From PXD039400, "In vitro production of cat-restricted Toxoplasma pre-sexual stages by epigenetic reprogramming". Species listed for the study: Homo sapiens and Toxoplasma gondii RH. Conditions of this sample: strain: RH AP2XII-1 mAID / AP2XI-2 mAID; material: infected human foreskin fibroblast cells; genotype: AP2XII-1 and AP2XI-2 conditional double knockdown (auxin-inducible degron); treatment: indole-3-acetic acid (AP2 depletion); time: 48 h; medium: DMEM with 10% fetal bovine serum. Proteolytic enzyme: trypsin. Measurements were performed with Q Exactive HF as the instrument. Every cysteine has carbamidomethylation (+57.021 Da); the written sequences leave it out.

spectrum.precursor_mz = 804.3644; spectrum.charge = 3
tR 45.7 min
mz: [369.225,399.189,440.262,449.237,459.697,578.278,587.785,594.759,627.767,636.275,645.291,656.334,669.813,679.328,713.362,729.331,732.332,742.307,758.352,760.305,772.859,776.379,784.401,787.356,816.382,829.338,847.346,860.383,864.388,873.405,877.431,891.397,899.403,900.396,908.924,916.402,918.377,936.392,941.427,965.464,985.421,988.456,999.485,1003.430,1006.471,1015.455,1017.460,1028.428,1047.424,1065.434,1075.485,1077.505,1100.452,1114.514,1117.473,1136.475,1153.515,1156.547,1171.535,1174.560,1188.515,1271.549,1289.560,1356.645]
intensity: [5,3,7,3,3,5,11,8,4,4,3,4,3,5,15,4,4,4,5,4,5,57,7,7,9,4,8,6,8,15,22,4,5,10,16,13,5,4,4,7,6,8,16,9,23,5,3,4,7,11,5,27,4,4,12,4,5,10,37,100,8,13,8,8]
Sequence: TSGTDTGSASAEATPAETPTESGASK (highly likely)
Mods: none; Calculated mass: 2410.0620 Da; Error: +3.9 ppm; Share of listed intensity explained: 48%; Backbone bonds with an ion: 11 of 25; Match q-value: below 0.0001; Order taken from the database: T1-A11, S22-K26
Annotation: 399.189 [int. EATP], 449.237 [y5], 578.278 [y6], 587.785 [y12^2+], 679.328 [y7], 776.379 [y8], 847.346 [b10-H2O], 877.431 [y9], 918.377 [b11-H2O], 936.392 [b11], 988.456 [y10-H2O], 1006.471 [y10], 1047.424 [b12-H2O], 1065.434 [b12], 1077.505 [y11], 1136.475 [b13], 1156.547 [y12-H2O], 1174.560 [y12]